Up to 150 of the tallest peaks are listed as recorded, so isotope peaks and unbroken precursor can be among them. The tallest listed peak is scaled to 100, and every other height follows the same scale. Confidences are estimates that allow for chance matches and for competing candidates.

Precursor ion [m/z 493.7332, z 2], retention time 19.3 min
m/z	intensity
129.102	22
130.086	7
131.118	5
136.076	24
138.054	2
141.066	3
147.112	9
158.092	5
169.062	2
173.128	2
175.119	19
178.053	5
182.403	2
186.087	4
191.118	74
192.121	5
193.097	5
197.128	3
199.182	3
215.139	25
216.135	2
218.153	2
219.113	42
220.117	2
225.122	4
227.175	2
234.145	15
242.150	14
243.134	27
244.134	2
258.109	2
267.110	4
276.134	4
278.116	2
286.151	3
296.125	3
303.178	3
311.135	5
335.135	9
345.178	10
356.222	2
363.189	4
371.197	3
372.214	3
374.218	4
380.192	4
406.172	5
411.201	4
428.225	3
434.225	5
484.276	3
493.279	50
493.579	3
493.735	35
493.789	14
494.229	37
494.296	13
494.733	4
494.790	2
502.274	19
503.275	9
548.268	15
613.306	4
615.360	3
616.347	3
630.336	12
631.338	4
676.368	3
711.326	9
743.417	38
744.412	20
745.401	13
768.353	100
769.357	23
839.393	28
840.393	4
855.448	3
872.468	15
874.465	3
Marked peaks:
mz,ion
147.112,y1 +K
234.145,y2 +S
363.189,y3 +E
434.225,y4 +A
548.268,y5 +N
711.326,y6 +Y
768.353,y7 +G
839.393,y8 +A
219.113,b2 +FA
276.134,b3 +G
129.102,y1-H2O
130.086,y1-NH3
216.135,y2-H2O
345.178,y3-H2O
191.118,a2
493.735,parent(2+)
158.092,internal NA-CO
186.087,internal NA
278.116,internal YN
335.135,internal GYN
406.172,internal AGYN
136.076,Y immonium
192.121,a2 M+1
220.117,b2 M+1
769.357,y7 M+1
840.393,y8 M+1
Sequence: FAGYNAESK
Match confidence: high
Alternatives: none
Elemental formula: C44H63N11O15
Theoretical neutral mass: 985.4505 Da
Matched intensity: 51%
Bond coverage: 8 of 8
Source protein: Large ribosomal subunit protein uL18 (rpl5, Q54XX3)
Taxon: Dictyostelium discoideum
Measured neutral mass: 985.452 Da
Order taken from the database: none

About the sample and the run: Sample source (organism): Dictyostelium discoideum. Conditions of this sample: strain: AX3; genotype: wild type; treatment: immunoprecipitation with anti-O-Ser-fucose antibody; extract: anti-FOS immunoprecipitate. enzyme=trypsin. MS2 spectra: HCD, acquired on Q Exactive Plus.